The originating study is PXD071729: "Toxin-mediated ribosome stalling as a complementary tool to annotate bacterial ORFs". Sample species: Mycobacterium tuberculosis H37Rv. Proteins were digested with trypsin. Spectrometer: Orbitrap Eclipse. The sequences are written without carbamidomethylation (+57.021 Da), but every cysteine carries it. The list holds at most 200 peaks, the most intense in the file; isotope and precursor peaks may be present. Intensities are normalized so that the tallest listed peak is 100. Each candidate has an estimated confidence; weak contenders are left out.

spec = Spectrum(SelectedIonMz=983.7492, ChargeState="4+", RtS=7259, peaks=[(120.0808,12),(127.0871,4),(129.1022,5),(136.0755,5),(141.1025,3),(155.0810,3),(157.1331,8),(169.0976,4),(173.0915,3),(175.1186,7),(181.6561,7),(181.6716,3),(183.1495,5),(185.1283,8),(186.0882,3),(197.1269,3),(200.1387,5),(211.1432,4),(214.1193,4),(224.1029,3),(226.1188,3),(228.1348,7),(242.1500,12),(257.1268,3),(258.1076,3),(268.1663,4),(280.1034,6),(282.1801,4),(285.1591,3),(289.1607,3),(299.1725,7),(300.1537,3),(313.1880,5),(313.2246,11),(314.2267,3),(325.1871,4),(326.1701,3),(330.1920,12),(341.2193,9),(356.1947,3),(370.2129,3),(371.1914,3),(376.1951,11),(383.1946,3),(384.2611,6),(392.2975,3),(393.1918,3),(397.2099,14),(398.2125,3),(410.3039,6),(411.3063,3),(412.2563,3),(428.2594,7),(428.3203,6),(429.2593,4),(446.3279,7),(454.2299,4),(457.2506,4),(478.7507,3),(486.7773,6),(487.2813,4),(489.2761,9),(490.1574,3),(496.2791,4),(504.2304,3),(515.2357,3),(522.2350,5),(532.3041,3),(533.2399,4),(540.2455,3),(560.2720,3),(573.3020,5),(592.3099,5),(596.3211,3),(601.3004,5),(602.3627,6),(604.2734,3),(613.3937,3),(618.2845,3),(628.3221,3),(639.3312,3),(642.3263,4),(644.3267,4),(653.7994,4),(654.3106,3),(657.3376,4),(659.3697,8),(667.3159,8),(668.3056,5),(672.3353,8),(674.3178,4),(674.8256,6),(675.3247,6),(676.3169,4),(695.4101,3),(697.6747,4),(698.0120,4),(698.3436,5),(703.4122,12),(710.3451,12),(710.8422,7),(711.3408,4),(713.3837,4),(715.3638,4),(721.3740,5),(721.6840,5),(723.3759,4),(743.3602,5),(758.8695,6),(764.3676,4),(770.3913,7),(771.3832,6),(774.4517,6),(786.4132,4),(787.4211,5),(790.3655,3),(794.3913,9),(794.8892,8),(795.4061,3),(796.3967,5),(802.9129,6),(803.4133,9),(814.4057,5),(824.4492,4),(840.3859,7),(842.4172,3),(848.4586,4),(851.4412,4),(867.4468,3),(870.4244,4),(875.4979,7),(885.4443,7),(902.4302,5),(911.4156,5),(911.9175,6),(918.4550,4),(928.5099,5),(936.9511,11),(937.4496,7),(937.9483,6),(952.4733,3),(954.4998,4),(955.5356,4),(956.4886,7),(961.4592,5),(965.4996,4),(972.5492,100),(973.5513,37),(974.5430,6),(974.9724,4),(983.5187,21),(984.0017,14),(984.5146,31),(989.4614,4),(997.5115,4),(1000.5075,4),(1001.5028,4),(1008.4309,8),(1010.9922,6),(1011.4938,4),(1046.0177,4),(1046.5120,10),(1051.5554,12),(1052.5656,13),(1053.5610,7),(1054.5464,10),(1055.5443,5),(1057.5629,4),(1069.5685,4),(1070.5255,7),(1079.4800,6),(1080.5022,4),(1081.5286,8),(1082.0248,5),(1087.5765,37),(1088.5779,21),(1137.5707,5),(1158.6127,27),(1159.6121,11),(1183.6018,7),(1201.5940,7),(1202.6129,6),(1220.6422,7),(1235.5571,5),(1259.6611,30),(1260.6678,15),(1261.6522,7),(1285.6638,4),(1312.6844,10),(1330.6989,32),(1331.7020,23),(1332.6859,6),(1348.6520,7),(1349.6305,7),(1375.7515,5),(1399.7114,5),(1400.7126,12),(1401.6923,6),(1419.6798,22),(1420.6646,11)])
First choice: ALGVAGAFHTEFM(ox)APALDGFAAAAANIATADPTATLLSNR (confidence 0.99)
Modifications: oxidation on M13
Chemical formula: C174H271N47O55S
Mass error: +2.6 ppm
Intensity explained: 53%
Precursor neutral mass: 3930.968 Da
Stretches of unproven order: A1-L2, G6-H9, T10-E11, L17-G19, F20-A21, A23-I27
Peak identities: 120.0808 imm. F; 141.1025 int(AP-CO); 155.0810 int(AT-H2O); 157.1331 a2; 169.0976 int(AP); 173.0915 int(AT); 175.1186 y1; 185.1283 b2; 186.0882 int(AN); 200.1387 int(NI-CO); 214.1193 int(AAA); 228.1348 int(NI); 242.1500 b3; 257.1268 int(AAN); 282.1801 int(PAL); 285.1591 int(GVAG); 289.1607 y2; 299.1725 int(ANI); 300.1537 int(ALD); 313.2246 a4; 314.2267 a4 13C; 341.2193 b4; 371.1914 int(PTAT); 376.1951 y3; 384.2611 a5; 397.2099 int(PALD); 398.2125 int(PALD) 13C; 412.2563 b5; 454.2299 int(PALDG); 486.7773 y9^2; 487.2813 y9^2 13C; 489.2761 y4; 592.3099 b12-H2O^2; 601.3004 b12^2; 602.3627 y5; 657.3376 y13-NH3^2; 674.8256 b13^2; 675.3247 b13^2 13C; 703.4122 y6; 710.3451 b14^2; 710.8422 b14^2 13C; 711.3408 b14^2 13C2; 713.3837 y14-H2O^2; 758.8695 b15^2; 774.4517 y7; 794.3913 b16^2; 794.8892 b16^2 13C; 824.4492 b9; 875.4979 y8; 936.9511 b19^2; 937.4496 b19^2 13C; 937.9483 b19^2 13C2; 955.5356 y9-NH3; 972.5492 y9; 973.5513 y9 13C; 1046.0177 b21^2; 1046.5120 b21^2 13C; 1054.5464 b11; 1055.5443 b11 13C; 1069.5685 y10-H2O; 1081.5286 b22^2; 1082.0248 b22^2 13C; 1087.5765 y10; 1088.5779 y10 13C; 1158.6127 y11; 1159.6121 y11 13C; 1183.6018 b12-H2O; 1201.5940 b12; 1259.6611 y12; 1260.6678 y12 13C; 1312.6844 y13-H2O; 1330.6989 y13; 1331.7020 y13 13C; 1348.6520 b13; 1419.6798 b14